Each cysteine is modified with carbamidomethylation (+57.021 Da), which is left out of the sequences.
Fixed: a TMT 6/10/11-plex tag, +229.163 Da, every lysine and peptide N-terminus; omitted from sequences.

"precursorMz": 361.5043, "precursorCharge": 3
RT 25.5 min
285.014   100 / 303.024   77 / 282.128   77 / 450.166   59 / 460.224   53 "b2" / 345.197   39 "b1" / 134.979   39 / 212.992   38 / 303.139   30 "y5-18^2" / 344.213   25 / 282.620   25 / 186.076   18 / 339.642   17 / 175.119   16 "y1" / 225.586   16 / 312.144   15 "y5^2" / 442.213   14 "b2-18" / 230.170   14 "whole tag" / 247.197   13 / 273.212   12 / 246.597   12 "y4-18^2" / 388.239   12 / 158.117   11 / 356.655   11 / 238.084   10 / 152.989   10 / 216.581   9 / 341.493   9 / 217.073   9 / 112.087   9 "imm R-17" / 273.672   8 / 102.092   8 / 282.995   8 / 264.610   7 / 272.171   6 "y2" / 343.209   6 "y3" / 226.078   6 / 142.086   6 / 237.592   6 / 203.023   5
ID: DDLEAPR and a calcium ion in place of two protons (+37.947 Da), position not fixed by the fragments - 90%
Source protein: Titin (Ttn, A2ASS6) | Location: 23243-23249 | Neutral mass: 1081.491 Da

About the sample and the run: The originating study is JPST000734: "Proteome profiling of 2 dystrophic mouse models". Origin (species): Mus musculus. Proteolysis: trypsin. Run on Q Exactive, fragmented with HCD.